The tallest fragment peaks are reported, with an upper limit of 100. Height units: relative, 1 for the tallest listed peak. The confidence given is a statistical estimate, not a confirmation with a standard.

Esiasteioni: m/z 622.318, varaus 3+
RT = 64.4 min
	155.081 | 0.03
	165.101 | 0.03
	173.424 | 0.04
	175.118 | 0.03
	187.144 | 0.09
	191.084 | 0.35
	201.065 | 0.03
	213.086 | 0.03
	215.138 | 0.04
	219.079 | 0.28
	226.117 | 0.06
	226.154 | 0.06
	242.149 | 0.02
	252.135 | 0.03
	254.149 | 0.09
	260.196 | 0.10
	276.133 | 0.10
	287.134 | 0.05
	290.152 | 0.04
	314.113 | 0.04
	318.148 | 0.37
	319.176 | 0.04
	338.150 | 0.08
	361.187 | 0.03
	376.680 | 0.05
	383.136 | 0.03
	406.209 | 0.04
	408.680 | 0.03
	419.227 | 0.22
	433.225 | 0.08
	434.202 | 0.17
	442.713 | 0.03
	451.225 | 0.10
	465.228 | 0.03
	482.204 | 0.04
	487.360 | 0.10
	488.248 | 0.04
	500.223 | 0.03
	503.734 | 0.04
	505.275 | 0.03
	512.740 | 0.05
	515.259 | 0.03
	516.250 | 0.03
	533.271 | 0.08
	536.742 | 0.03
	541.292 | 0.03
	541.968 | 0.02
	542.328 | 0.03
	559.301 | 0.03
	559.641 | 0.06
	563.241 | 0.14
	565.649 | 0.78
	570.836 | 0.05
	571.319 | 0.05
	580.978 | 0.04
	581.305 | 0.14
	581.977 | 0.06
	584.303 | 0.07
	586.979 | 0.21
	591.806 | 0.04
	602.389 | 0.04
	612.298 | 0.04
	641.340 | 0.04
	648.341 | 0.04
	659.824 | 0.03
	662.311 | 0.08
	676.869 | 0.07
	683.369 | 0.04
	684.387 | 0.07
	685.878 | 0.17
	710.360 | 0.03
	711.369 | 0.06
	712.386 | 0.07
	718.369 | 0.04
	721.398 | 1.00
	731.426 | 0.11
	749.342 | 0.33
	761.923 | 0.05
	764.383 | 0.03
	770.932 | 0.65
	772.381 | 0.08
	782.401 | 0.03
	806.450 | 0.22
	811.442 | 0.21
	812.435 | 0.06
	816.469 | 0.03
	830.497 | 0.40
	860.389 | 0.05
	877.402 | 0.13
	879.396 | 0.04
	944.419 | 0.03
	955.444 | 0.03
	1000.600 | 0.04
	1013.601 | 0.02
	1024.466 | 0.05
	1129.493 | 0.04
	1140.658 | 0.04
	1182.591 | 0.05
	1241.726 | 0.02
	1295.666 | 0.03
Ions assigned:
* 155.081 = b2-CH4SO
* 191.084 = a2
* 219.079 = b2
* 254.149 = b3-CH4SO
* 260.196 = y2
* 290.152 = a3
* 318.148 = b3
* 487.360 = y4
* 602.389 = y5
* 731.426 = y6
* 830.497 = y7
* 1000.600 = y9
Best candidate: M[+15.9949]AVEETGMGIVEDKVIK
ID confidence: 0.98
PTMs: oxidation on M1; Formula: C79H137N19O28S2; Bond coverage: 8 of 16; Protein: Aldehyde-alcohol dehydrogenase (adhE, A0ABV1D561); Order not shown by the fragments: M1-A2, E4-M8, G9-I10, K14-V15, I16-K17

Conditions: Recorded for this sample: material: cell lysate; treatment: vehicle (DMSO); time: 4 h. The digest was prepared with trypsin. Measurements were performed with Orbitrap Fusion as the instrument.